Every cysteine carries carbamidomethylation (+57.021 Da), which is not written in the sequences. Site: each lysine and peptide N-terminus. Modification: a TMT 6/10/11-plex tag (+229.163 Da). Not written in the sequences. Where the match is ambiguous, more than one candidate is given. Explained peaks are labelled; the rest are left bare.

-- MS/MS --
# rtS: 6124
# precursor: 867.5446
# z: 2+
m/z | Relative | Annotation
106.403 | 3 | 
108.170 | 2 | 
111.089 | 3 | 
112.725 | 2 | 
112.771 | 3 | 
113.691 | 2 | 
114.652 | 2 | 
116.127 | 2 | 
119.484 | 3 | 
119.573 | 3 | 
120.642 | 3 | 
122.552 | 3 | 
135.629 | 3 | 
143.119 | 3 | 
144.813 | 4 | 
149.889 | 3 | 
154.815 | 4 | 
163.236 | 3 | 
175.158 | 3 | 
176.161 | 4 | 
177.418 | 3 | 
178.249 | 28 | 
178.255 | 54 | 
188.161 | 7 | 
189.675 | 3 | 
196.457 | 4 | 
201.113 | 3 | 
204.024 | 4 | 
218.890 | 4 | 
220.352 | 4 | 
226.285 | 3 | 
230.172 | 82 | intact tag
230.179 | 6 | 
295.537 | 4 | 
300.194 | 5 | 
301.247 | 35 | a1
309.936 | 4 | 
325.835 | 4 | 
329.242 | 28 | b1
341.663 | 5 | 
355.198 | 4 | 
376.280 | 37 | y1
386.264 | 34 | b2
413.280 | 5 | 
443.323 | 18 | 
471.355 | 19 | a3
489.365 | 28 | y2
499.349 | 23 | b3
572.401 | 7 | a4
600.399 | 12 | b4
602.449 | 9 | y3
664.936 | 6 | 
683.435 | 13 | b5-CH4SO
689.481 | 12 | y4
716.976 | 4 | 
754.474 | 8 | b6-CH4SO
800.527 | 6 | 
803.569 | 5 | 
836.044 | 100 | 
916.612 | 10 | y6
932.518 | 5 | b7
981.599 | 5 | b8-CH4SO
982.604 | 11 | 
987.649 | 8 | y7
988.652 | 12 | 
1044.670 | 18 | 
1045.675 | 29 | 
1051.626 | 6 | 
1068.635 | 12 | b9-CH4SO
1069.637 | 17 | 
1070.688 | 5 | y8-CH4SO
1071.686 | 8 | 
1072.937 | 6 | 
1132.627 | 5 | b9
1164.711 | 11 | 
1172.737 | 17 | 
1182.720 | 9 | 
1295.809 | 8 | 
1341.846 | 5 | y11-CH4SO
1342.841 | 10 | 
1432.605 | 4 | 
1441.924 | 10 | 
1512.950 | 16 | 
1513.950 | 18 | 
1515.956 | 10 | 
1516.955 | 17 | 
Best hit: VGITM[+15.9949]ANLSILK [secure]
Mods: oxidation on M5
Chemical formula: C72[13C]8H142N16[15N]2O21S
Theoretical neutral mass: 1733.0527 Da
Mass error: +12.7 ppm
Matched intensity: 40%
Bond coverage: 11 of 11
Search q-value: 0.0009
Protein match: Transcriptional regulator, XRE family (Dhaf_4238, B8FUH5)
Residues: 25-36
Protein's organism: Desulfitobacterium hafniense

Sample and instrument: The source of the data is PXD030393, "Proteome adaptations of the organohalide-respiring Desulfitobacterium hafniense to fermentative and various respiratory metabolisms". Sample source (organism): Desulfitobacterium hafniense DCB-2. Recorded for this sample: strain: DCB-2; material: cells; extract: OFF-Gel peptide fraction; fraction: 12. The digesting enzyme was trypsin. Fragmentation by HCD; spectra measured on Orbitrap Fusion Lumos.